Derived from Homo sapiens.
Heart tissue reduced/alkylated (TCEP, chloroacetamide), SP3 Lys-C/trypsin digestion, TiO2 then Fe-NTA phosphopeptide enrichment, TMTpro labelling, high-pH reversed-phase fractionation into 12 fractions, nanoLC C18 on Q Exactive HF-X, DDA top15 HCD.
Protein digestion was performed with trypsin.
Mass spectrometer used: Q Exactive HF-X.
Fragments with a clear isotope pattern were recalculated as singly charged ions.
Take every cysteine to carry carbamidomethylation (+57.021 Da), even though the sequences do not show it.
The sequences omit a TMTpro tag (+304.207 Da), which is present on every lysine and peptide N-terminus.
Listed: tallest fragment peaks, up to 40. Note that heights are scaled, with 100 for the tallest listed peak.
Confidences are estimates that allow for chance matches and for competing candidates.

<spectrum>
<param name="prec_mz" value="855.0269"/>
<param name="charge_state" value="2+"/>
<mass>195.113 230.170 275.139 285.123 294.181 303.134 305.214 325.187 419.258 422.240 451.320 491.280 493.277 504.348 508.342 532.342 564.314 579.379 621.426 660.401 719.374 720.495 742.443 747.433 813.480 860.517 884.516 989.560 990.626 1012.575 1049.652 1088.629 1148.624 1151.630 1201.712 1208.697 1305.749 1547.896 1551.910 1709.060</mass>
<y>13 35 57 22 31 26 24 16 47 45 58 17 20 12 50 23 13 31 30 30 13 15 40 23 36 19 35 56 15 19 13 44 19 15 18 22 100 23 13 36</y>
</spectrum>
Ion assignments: 451.320 y1 +K | 508.342 y2 +G | 621.426 y3 +I | 720.495 y4 +V | 1049.652 y7 +SLE | 419.258 b1 +N | 532.342 b2 +I | 660.401 b3 +Q | 747.433 b4 +S | 860.517 b5 +L | 989.560 b6 +E | 1088.629 b7 +V | 1201.712 b8 +I | 504.348 a2 | 305.214 cleaved tag
Peptide call: NIQSLEVIGK (almost certain)
Formula: C64[13C]14H135N15[15N]4O22
Calculated mass: 1708.0380 Da
Precursor mass error: +0.7 ppm
Matched intensity: 39%
Source protein: Platelet basic protein (PPBP, P02775)
Position in protein: 76-85
Measured neutral mass: 1708.039 Da
Residues whose order the peaks leave open: none